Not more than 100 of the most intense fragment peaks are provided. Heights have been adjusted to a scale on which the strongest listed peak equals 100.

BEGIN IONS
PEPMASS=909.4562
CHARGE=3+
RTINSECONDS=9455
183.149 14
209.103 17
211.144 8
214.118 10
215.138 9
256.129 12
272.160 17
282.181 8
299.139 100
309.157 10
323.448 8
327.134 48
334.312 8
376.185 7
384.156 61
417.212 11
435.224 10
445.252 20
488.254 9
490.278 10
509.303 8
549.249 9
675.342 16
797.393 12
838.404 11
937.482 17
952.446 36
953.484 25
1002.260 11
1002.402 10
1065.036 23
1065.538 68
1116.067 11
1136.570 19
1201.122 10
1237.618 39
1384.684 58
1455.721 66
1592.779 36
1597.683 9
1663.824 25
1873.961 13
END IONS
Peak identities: [(183.149, "PL-CO internal"), (209.103, "AH internal"), (211.144, "PL internal"), (215.138, "IT internal"), (256.129, "TPG internal"), (272.160, "GIT internal"), (282.181, "PLA internal"), (299.139, "a_2"), (327.134, "b_2"), (384.156, "b_3"), (435.224, "YGIT internal"), (445.252, "y_4"), (490.278, "PLAHA internal"), (675.342, "y_6"), (838.404, "y_7"), (937.482, "y_17 2+"), (952.446, "y_8"), (1065.036, "y_20 2+"), (1065.538, "y_9"), (1136.570, "y_10"), (1237.618, "y_11"), (1384.684, "y_12"), (1455.721, "y_13"), (1592.779, "y_14"), (1663.824, "y_15"), (1873.961, "y_17")]
ID: YYGITPGTPLAHAFTAINYTEAAQR - 0.99
Elemental formula: C125H184N32O37
Monoisotopic mass: 2725.3500 Da
Mass error: -1.2 ppm
From protein: Sulfur oxidation protein SoxB (soxB, Q8KDM5)
Protein positions: 119-143
Organism: Chlorobaculum tepidum

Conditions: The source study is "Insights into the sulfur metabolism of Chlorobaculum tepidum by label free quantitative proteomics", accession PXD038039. The sample comes from Chlorobaculum tepidum TLS. Experimental condition: material: whole cell lysate; time: 40 hours post incubation. Digestion of the proteins employed trypsin. Frag. method: HCD.